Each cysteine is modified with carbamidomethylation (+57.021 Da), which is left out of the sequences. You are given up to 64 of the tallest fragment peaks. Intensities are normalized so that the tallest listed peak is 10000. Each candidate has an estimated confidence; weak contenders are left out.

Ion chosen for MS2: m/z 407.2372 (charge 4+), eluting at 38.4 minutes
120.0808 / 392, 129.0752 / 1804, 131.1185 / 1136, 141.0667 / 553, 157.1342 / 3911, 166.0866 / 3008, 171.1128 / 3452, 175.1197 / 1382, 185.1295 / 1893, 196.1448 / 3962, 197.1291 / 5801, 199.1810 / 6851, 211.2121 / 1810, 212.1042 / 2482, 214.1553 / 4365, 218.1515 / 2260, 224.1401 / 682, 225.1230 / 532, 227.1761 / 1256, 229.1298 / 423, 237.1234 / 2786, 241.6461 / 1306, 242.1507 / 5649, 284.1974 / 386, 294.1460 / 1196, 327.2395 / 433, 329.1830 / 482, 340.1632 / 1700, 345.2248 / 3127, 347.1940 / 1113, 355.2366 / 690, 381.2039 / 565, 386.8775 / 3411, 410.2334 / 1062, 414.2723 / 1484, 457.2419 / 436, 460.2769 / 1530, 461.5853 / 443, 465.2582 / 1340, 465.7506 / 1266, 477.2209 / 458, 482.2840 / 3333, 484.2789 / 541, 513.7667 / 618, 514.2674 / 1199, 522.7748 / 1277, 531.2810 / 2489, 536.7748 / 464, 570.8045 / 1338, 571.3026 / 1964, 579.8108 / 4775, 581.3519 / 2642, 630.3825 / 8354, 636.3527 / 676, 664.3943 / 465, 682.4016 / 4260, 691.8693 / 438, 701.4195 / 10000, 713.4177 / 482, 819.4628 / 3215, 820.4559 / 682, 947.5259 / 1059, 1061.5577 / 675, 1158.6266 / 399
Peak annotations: {"175.1197": "y(1)", "345.2248": "y(3)", "482.2840": "y(4)", "241.6461": "y(4)++", "581.3519": "y(5)", "682.4016": "y(6)", "819.4628": "y(7)", "410.2334": "y(7)++", "947.5259": "y(8)", "1061.5577": "y(9)", "531.2810": "y(9)++", "1158.6266": "y(10)", "579.8108": "y(10)++", "386.8775": "y(10)+++", "636.3527": "y(11)++", "227.1761": "b(2)", "355.2366": "b(3)", "465.2582": "y(4)-NH3", "664.3943": "y(6)-H2O", "465.7506": "y(8)-NH3++", "522.7748": "y(9)-NH3++", "570.8045": "y(10)-H2O++", "571.3026": "y(10)-NH3++", "691.8693": "y(12)-NH3++", "199.1810": "a(2)", "327.2395": "a(3)", "340.1632": "internal-PNQ", "477.2209": "internal-PNQH"}
Ranking: {"IIQLPNQHTVHGLR": "confident"}
Mass error: +2.2 ppm
Explained intensity: 41%
Backbone bonds with an ion: 11 of 13
Source protein: Nitrous-oxide reductase (nosZ, Q576Z2)
Location: 175-188
Observed mass: 1624.920 Da

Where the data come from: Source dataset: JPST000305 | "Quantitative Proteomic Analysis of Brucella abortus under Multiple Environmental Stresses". The biological material was derived from Brucella abortus. The sample: strain: 104-M; material: cells. Cleavage enzyme: trypsin. Analysis was carried out on Q Exactive.